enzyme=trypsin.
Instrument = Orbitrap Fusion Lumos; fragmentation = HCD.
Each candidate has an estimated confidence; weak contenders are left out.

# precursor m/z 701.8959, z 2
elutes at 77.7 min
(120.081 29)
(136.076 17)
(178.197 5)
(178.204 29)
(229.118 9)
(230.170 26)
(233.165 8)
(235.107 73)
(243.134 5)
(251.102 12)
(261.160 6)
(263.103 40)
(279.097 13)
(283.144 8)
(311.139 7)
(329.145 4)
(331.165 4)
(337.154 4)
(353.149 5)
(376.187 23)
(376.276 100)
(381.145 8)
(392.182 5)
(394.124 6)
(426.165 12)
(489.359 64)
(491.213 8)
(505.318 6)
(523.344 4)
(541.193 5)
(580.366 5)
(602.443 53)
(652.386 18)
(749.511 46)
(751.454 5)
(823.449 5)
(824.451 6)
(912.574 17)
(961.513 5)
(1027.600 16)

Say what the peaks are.
376.276 = y1 +K(+229.16) | 489.359 = y2 +I | 602.443 = y3 +L | 749.511 = y4 +F | 912.574 = y5 +Y | 1027.600 = y6 +D | 263.103 = b2 +DF | 376.187 = b3 +I | 491.213 = b4 +D | 235.107 = a2 | 229.118 = internal ID | 233.165 = internal FI-28 | 251.102 = internal DY-28 | 261.160 = internal FI | 279.097 = internal DY | 283.144 = internal YF-28 | 311.139 = internal YF | 392.182 = internal IDY | 426.165 = internal DYF | 120.081 = immonium F | 136.076 = immonium Y | 230.170 = whole tag

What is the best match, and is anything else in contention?
DFIDYFLIK(+229.16)
Match probability: 99%

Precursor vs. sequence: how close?
Calculated m/z 701.8946 implies an error of +1.8 ppm.

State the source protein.
Cytochrome P450 2C38 (Cyp2c38, P56655), residues 262 to 270; it is shared, with other genes numbering 2.

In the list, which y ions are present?
y1, y2, y3, y4, y5 and y6.